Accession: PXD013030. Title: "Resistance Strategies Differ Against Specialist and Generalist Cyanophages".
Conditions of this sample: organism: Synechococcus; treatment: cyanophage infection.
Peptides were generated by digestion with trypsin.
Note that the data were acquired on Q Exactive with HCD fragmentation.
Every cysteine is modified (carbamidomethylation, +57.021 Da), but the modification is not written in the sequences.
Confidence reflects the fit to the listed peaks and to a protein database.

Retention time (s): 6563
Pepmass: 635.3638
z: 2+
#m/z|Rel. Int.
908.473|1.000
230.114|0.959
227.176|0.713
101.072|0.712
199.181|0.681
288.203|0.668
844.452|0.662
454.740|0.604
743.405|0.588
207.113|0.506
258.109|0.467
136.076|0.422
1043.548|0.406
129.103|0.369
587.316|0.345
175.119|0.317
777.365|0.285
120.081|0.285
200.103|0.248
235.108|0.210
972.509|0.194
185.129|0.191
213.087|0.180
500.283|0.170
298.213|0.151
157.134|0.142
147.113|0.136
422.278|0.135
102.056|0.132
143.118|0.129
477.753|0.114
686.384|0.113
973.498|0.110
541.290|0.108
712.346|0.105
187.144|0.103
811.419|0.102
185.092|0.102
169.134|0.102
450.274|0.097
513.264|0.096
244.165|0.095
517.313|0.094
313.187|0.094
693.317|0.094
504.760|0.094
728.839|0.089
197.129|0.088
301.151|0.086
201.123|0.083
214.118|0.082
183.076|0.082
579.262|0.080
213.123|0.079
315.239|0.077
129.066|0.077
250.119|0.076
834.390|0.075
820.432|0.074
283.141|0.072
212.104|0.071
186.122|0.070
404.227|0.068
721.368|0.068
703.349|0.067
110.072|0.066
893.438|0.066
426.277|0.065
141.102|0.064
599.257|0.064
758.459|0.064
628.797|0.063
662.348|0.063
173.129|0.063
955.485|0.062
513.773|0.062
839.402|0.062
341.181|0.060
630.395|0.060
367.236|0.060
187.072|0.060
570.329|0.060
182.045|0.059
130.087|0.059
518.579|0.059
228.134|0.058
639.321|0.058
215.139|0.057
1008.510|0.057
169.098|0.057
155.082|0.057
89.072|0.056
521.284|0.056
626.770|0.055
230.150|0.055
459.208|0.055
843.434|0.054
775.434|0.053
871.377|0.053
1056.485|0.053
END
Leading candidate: ILAQTGVSPDIR (prob. 99%)
Molecular formula: C55H96N16O18
Monoisotopic mass: 1268.7089 Da
Precursor mass error: +3.3 ppm
Order not shown by the fragments: P9-D10
Matched peaks:
ion	m/z
y1	175.119
y2	288.203
y4	500.283
y5	587.316
y6	686.384
y7	743.405
y8	844.452
y9	972.509
y10	1043.548
b2	227.176
b3	298.213
y9-NH3	955.485
y9-H2O++	477.753
a2	199.181
internal-AQT-H2O	283.141
internal-AQT	301.151
internal-LAQ	313.187
internal-GVSP	341.181
Imm-Q	101.072